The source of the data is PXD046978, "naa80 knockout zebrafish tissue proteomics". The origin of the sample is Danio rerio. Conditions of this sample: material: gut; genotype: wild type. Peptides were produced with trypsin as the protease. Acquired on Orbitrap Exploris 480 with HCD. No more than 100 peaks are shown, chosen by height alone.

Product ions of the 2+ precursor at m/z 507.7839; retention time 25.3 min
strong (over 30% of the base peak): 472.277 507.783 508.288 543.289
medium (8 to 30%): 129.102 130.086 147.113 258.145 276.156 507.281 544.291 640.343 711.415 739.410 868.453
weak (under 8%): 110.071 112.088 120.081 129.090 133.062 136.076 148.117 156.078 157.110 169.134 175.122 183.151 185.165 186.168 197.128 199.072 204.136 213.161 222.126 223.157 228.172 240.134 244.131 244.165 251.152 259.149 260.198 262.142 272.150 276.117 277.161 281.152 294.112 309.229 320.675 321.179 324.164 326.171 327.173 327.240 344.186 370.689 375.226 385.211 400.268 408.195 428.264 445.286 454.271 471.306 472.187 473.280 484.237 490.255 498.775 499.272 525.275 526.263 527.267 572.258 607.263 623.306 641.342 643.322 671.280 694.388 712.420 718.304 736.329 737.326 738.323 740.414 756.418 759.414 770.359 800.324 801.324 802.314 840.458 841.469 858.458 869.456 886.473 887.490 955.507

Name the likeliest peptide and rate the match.
1. RGTLDPVEK, probability 99%

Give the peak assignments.
543.289 b5; 507.783 prec 2+; 472.277 y4; 508.288 prec 2+ 13C; 739.410 b7; 258.145 y2-H2O; 129.102 y1-H2O; 711.415 a7; 147.113 y1; 276.156 y2; 544.291 b5 13C; 868.453 b8; 640.343 b6; 130.086 y1-NH3; 526.263 b5-NH3; 740.414 b7 13C; 840.458 a8; 869.456 b8 13C; 712.420 a7 13C; 320.675 b6 2+; 326.171 internal LDP; 473.280 y4 13C; 169.134 internal PV-CO; 197.128 internal PV; 641.342 b6 13C; 428.264 b4; 454.271 y4-H2O; 841.469 a8 13C; 499.272 prec-NH3 2+; 375.226 y3; 527.267 b5-NH3 13C; 259.149 y2-H2O 13C; 277.161 y2 13C; 272.150 b5 2+; 525.275 b5-H2O; 498.775 prec-H2O 2+; 400.268 a4; 148.117 y1 13C; 327.173 internal LDP 13C; 858.458 y8; 112.088 Imm-R-NH3; 321.179 b6 2+ 13C

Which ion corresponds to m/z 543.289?
At m/z 543.289 the ion is b5, which denotes the first 5 residues (RGTLD), charge 1+.

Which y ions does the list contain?
y1, y2, y3, y4 and y8.

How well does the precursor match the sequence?
The calculated m/z is 507.7826, so the error is +2.6 ppm.